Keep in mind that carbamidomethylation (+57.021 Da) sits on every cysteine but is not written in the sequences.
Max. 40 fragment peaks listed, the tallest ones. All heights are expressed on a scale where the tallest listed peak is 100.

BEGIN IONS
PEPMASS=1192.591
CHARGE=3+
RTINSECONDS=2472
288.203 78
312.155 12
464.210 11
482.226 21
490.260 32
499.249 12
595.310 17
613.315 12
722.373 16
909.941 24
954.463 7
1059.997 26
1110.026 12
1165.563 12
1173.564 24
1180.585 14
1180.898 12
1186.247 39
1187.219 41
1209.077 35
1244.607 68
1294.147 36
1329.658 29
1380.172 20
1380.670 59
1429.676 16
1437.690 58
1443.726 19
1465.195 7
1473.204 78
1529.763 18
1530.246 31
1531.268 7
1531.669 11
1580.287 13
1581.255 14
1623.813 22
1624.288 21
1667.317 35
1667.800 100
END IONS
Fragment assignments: 288.203 y2 | 312.155 b3-NH3 | 490.260 y4 | 499.249 b5-H2O | 613.315 b6-NH3 | 722.373 y12++ | 909.941 y15++ | 1059.997 y18++ | 1173.564 y20++ | 1186.247 precursor-H2O+++ | 1209.077 y21++ | 1244.607 y22++ | 1294.147 y23++ | 1329.658 y24++ | 1380.172 y25++ | 1380.670 y25++ 13C | 1437.690 y26++ | 1443.726 y12 | 1473.204 y27++ | 1529.763 y28++ | 1580.287 y29++ | 1623.813 y30++ | 1667.317 y31++
Assignment: QISSTLADTAVAAQVNGEPYDLERPLETDSDLR selected as M+1, fairly high
Mods: none
Theoretical neutral mass: 3573.7435 Da
From protein: Threonine--tRNA ligase, mitochondrial (TARS2, Q9BW92)
Residues the ladder does not order: Q1-I2, Q14-V15, N16-E18, P19-D21, L22-D29, S30-D31, L32-R33

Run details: The specimen is from Homo sapiens. The sample: run type: fraction series; strain: Hep3B; material: cells; health: hepatocellular carcinoma; method: Q Exactive, data-dependent LC-MS/MS; fraction: fraction 2. MS2 fragmentation method: HCD.